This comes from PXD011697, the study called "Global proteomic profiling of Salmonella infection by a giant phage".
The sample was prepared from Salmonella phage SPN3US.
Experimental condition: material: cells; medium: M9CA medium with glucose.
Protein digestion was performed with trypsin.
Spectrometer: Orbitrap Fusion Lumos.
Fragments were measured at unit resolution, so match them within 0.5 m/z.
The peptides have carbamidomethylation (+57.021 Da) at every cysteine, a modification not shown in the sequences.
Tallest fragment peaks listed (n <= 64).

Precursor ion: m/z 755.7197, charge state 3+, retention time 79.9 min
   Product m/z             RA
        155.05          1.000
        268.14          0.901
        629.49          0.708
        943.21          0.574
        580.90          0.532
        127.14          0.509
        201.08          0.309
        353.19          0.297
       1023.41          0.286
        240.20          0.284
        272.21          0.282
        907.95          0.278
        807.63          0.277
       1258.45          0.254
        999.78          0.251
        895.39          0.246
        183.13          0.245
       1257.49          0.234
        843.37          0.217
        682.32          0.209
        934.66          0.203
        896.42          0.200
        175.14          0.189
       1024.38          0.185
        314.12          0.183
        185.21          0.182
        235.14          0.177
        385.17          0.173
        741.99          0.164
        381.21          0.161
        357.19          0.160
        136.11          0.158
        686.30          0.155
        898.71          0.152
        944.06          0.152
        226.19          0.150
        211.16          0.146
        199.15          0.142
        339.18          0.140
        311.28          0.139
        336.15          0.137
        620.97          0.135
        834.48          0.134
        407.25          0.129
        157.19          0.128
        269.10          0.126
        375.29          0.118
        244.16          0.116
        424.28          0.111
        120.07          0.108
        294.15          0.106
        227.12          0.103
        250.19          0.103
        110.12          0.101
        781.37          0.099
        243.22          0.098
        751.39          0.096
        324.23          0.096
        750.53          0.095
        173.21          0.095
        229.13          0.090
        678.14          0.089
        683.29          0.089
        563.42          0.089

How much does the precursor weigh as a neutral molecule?
A neutral mass of 2264.137 Da follows from (m/z − 1.00728) × 3.

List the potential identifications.
GPLLAEALENPHQNVCFSLR [99%]

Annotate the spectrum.
155.05 b2; 268.14 b3; 629.49 y10++; 943.21 y16++; 580.90 y9++; 127.14 a2; 353.19 a4; 1023.41 y8; 240.20 a3; 807.63 y13++; 999.78 y17++; 895.39 y7; 1257.49 y10; 843.37 y14++; 682.32 y5; 175.14 y1; 1024.38 y8 iso1; 741.99 y12-H2O++; 381.21 b4; 357.19 y3-H2O; 686.30 y11++ or b13++; 375.29 y3; 424.28 a5; 120.07 F immonium; 110.12 H immonium; 781.37 y6; 683.29 y5 iso1

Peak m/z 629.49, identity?
At m/z 629.49 the ion is y10++, which denotes the last 10 residues (PHQNVCFSLR), charge 2+.

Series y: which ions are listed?
y1, y3, y5, y6, y7, y8, y9, y10, y13, y14, y16 and y17.